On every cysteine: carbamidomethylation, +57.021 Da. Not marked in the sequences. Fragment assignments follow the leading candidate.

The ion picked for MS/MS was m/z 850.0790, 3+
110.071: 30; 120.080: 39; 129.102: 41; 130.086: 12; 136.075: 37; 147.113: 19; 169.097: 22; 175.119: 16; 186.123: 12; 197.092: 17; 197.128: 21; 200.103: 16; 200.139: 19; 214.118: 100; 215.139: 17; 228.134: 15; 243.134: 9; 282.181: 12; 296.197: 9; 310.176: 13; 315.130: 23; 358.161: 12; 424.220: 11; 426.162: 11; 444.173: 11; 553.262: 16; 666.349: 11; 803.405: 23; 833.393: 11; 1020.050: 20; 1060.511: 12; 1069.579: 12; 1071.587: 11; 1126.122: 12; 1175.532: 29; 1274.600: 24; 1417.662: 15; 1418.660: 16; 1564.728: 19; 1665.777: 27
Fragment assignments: 147.113 y1, 310.176 y2, 424.220 y3, 553.262 y4, 666.349 y5, 803.405 y6, 1060.511 y8, 1175.532 y9, 1274.600 y10, 1417.662 y11, 1564.728 y12, 1665.777 y13, 833.393 y13(2+), 214.118 b2, 129.102 y1-H2O, 130.086 y1-NH3, 197.092 b2-NH3, 186.123 a2, 197.128 internal-IT-H2O, 200.103 internal-AQ, 200.139 internal-NI-CO, 215.139 internal-IT, 228.134 internal-NI, 243.134 internal-IE, 315.130 internal-DAQ, 358.161 internal-IED, 444.173 internal-EDAQ, 110.071 imm. H, 120.080 imm. F, 136.075 imm. Y, 1418.660 y11 isotope
Peptide candidates:
#1 VNIEDAQITFE(+14.02)VDEQHIENYK: probable
Precursor mass error: +0.9 ppm | Intensity explained: 84% | Backbone bonds with an ion: 13 of 20 | Stretches of unproven order: V1-N2, I3-I8, E14-Q15

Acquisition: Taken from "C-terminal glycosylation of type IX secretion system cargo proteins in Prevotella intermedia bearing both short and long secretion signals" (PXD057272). Sample species: Prevotella intermedia ATCC 25611 = DSM 20706. Conditions of this sample: strain: ATCC 25611; medium: brain-heart infusion and tryptic soy broth with hemin, vitamin K and cysteine; time: 24 h growth. Proteins were digested with trypsin. Spectrometer: Orbitrap Fusion Lumos.